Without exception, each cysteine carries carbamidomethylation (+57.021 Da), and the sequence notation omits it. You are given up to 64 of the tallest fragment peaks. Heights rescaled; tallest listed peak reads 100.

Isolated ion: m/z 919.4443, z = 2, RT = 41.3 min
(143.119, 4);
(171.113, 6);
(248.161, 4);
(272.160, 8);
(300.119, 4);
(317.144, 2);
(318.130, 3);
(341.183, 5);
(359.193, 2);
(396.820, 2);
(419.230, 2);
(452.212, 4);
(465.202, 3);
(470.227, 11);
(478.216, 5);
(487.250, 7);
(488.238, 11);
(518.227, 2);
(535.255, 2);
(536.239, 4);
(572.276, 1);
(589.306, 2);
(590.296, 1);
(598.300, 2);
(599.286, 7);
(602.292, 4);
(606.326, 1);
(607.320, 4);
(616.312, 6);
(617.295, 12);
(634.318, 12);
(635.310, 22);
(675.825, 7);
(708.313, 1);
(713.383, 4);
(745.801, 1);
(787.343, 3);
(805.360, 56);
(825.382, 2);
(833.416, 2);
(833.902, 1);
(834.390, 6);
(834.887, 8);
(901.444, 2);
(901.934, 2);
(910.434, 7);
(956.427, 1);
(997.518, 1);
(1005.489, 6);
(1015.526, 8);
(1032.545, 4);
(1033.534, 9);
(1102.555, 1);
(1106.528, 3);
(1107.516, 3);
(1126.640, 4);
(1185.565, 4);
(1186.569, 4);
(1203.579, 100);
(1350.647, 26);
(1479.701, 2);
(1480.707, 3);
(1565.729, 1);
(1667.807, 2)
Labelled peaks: y2 248.161 | y4 478.216 | y6 708.313 | y7 805.360 | y9 1005.489 | y10 1106.528 | y11 1203.579 | y11^2 602.292 | y12 1350.647 | y12^2 675.825 | y13 1479.701 | y15^2 834.390 | b2 171.113 | b3 272.160 | b4 359.193 | b5 488.238 | b6 635.310 | b8 833.416 | b10 1033.534 | y7-H2O 787.343 | y11-H2O 1185.565 | y11-NH3 1186.569 | y15-H2O^2 825.382 | b4-H2O 341.183 | b5-H2O 470.227 | b6-H2O 617.295 | b10-H2O 1015.526 | a2 143.119 | prec-H2O^2 910.434 | int TSQ[Deamidated]-H2O 300.119 | int TSQ[Deamidated] 318.130 | int TSQ[Deamidated]F 465.202 | y15^2 13C 834.887 | y13 13C 1480.707
Plausible peptides:
1. AVTSQ[Deamidated]FPTSLPTEDDTK	strong, 85%
2. AVTSQFPTSLPTEDDTK isolated at M+1	very weak, 15%
Mods: deamidation on Q5; Monoisotopic mass: 1836.8629 Da; Share of listed intensity explained: 80%; Bond coverage: 11 of 16; From protein: Plexin domain-containing protein 2 (PLXDC2, Q6UX71); Location: 412-428; Observed mass: 1836.874 Da; Order not shown by the fragments: A1-V2, S9-L10, T12-E13, T16-K17

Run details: The biological material was derived from Homo sapiens. Proteins were cut into peptides with trypsin. The experiment used HCD for fragmentation.